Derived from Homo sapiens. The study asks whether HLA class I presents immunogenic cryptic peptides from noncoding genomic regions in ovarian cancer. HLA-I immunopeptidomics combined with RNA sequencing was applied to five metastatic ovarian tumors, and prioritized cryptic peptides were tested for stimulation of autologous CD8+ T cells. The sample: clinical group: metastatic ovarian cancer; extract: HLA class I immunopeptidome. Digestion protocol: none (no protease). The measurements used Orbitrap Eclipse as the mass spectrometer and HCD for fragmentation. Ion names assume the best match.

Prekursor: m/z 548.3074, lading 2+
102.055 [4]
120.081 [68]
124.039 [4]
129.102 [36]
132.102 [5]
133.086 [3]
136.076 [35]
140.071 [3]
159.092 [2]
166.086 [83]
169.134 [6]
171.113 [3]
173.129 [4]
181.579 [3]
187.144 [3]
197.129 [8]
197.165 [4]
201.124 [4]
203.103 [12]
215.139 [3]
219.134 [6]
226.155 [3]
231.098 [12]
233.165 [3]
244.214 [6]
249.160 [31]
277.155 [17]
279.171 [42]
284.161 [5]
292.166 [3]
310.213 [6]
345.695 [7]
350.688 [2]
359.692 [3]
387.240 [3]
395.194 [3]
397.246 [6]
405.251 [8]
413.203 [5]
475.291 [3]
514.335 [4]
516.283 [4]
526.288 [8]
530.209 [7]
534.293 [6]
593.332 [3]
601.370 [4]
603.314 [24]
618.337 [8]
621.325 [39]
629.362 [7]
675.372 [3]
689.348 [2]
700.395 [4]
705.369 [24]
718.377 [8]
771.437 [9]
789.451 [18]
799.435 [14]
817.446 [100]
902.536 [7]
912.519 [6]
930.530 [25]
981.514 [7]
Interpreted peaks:
| m/z | ion |
|---|---|
| 166.09 | y1 +F |
| 279.17 | y2 +L |
| 475.29 | y4 +PV |
| 292.17 | b2 +KY |
| 405.25 | b3 +I |
| 534.29 | b4 +E |
| 621.33 | b5 +S |
| 718.38 | b6 +P |
| 359.69 | b6++ |
| 817.45 | b7 +V |
| 930.53 | b8 +L |
| 387.24 | b3-H2O |
| 516.28 | b4-H2O |
| 603.31 | b5-H2O |
| 350.69 | b6-H2O++ |
| 799.44 | b7-H2O |
| 912.52 | b8-H2O |
| 593.33 | a5 |
| 789.45 | a7 |
| 902.54 | a8 |
| 169.13 | internal PV-CO |
| 197.13 | internal PV |
| 249.16 | internal YI-CO |
| 277.16 | internal YI |
| 284.16 | internal SPV |
| 310.21 | internal PVL |
| 397.25 | internal SPVL |
| 413.20 | internal ESPV |
| 102.06 | imm(E) |
| 120.08 | imm(F) |
| 136.08 | imm(Y) |
Proposed peptide: KYIESPVLF (99%)
Modified residues: none | Elemental formula: C54H82N10O14 | Monoisotopic mass: 1094.6012 Da | Error: -0.9 ppm | Matched intensity: 73% | Bond coverage: 7 of 8 | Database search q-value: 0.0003 | From protein: Tubulin--tyrosine ligase-like protein 12 (TTLL12, Q14166) | Residues: 451-459 | Observed mass: 1094.600 Da | Order not fixed by the main ion series: K1-Y2